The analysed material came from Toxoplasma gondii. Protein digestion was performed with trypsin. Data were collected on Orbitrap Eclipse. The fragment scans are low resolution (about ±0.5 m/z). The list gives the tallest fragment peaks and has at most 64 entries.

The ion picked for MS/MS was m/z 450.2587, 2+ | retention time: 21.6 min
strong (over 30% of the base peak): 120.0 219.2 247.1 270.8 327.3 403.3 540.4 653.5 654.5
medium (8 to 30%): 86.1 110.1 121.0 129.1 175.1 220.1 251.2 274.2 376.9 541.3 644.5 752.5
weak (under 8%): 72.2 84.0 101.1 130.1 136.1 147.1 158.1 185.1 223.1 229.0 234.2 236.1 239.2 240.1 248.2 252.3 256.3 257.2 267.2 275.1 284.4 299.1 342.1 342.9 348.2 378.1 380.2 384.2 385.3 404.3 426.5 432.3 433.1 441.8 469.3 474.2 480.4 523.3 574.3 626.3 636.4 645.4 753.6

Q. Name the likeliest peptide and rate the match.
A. FVLHEVR
Assignment confidence: 99%
Other contenders: n/a

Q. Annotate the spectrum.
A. immonium V 72.2, immonium L/I 86.1, immonium H 110.1, y1-17 158.1, y1 175.1, a2 219.2, b2 247.1, y2-18 256.3, y4^2+ 270.8, y2 274.2, y5^2+ 327.3, y6^2+ 376.9, y3-18 385.3, y3 403.3, y3 isotope 404.3, a4 469.3, y4-17 523.3, y4 540.4, y4 isotope 541.3, b5 626.3, y5-17 636.4, y5 653.5, y5 isotope 654.5, y6 752.5, y6 isotope 753.6